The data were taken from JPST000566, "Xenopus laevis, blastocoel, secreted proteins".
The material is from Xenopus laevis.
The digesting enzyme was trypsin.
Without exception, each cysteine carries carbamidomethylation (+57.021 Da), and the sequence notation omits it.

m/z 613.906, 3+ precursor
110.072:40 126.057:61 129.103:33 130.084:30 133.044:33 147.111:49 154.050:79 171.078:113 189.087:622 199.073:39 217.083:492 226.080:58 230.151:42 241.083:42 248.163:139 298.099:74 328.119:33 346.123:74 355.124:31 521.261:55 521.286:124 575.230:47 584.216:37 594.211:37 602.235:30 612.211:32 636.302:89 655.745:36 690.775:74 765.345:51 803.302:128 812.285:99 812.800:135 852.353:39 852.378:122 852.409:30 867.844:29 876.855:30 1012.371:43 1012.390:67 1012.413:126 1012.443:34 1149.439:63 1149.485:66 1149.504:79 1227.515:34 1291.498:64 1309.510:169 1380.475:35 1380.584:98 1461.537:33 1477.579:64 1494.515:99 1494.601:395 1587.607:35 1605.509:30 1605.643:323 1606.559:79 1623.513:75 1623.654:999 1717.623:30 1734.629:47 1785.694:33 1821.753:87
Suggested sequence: SEENACHCSEDCITK
Estimated probability: 50%
Alternative assignments: SEENACHCSEDCLTK - 50%
Fragment annotation for the leading candidate: 1623.654 y13, 189.087 a2, 217.083 b2, 1494.601 y12, 1605.643 y13-H2O, 1309.510 y10, 248.163 y2, 812.800 y13++ M+1, 803.302 y13-H2O++, 1012.413 y8, 521.286 y4, 852.378 y7, 812.285 y13++, 1380.584 y11, 636.302 y5, 1606.559 y13-NH3, 690.775 y11++, 298.099 int CH, 346.123 b3, 1149.485 y9, 1291.498 y10-H2O, 1477.579 y12-NH3, 765.345 y6, 147.111 y1, 1734.629 y14-H2O, 575.230 y9++, 230.151 y2-H2O, 110.072 imm(H), 199.073 b2-H2O, 594.211 b10-NH3++, 129.103 y1-H2O, 133.044 imm(C(cam)), 328.119 b3-H2O, 876.855 y14++, 130.084 y1-NH3, 867.844 y14-H2O++